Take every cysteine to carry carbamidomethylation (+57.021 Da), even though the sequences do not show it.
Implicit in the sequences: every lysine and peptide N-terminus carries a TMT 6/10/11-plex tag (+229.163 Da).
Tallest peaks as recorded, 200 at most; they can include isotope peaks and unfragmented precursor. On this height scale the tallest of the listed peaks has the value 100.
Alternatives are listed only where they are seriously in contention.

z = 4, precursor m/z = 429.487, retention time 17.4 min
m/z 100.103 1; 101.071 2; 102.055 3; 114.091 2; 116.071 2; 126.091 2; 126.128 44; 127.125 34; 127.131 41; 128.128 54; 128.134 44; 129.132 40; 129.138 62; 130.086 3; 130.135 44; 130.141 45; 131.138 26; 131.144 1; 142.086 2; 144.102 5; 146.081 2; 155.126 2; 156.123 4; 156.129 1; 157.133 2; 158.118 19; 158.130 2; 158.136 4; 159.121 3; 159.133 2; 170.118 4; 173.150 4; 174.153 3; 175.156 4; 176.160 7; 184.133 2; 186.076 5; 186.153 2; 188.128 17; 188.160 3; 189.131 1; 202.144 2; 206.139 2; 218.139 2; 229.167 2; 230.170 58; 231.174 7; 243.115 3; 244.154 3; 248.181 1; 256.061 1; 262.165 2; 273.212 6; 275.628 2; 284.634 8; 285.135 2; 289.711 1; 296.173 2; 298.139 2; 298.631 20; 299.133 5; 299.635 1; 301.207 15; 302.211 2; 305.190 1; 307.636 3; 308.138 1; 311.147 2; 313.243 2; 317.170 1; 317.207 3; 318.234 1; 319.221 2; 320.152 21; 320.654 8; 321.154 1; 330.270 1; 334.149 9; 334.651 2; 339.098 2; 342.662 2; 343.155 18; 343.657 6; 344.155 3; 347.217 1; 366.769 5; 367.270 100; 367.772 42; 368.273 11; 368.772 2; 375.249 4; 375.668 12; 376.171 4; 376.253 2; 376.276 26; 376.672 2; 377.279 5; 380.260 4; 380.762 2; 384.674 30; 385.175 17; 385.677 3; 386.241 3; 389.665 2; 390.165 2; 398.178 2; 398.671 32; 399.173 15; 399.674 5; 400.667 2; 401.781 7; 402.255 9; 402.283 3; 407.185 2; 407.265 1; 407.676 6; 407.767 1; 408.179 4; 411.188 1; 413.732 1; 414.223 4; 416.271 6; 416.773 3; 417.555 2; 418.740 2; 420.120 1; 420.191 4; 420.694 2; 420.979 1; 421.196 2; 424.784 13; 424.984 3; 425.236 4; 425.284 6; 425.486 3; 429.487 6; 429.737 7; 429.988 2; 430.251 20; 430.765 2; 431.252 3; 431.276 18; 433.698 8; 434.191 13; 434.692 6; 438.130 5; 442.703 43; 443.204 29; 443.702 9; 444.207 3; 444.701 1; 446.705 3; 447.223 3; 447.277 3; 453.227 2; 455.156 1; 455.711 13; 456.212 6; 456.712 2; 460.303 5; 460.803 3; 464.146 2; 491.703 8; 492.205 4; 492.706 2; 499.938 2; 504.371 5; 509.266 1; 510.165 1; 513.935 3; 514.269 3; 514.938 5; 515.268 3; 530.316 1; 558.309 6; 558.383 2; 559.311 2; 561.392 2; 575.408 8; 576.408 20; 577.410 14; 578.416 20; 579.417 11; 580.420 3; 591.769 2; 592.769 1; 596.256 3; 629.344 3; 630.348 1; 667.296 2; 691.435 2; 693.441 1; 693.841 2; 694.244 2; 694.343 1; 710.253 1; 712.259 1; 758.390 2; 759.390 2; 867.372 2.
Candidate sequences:
  AEQAEADKK with a calcium ion in place of two protons (+37.947 Da) (unlocalised) [very likely]
Observed mass: 1713.919 Da
Peak identities: y1+ at 376.276 | y2++ at 367.270 | y3++ at 424.784 | y4++ at 460.303 | b1+ at 301.207 | b3+ at 596.256 | b4+ at 667.296 | b6+ at 867.372 | y3-NH3++ at 416.271 | a1+ at 273.212 | parent-H2O++++ at 424.984 | parent++++ at 429.487 | imm. Q at 101.071 | imm. E at 102.055 | whole tag at 230.170 | reporter ion at 126.128 | reporter ion at 127.125 | reporter ion at 127.131 | reporter ion at 128.128 | reporter ion at 128.134 | reporter ion at 129.132 | reporter ion at 129.138 | reporter ion at 130.135 | reporter ion at 130.141 | reporter ion at 131.138 | reporter ion at 131.144 | whole tag isotope at 231.174 | b1+ isotope at 302.211 | y2++ isotope at 367.772 | y2++ 2nd isotope at 368.273 | y2++ 3rd isotope at 368.772 | y1+ isotope at 377.279 | y3-NH3++ isotope at 416.773 | parent-H2O++++ isotope at 425.236 | y3++ isotope at 425.284 | parent-H2O++++ 2nd isotope at 425.486 | parent++++ isotope at 429.737 | parent++++ 2nd isotope at 429.988 | y4++ isotope at 460.803

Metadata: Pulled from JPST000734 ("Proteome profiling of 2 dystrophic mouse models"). Sample: Mus musculus. Recorded for this sample: strain: C57BL/6 background; material: tibialis anterior muscle; health: mixed: healthy and Duchenne muscular dystrophy models; multiplexed genotypes: wild type, mdx, mdx52 (3 mice each); fraction: IEF fraction 56. The proteins were cleaved with trypsin. The measurements used Q Exactive as the mass spectrometer and HCD for fragmentation.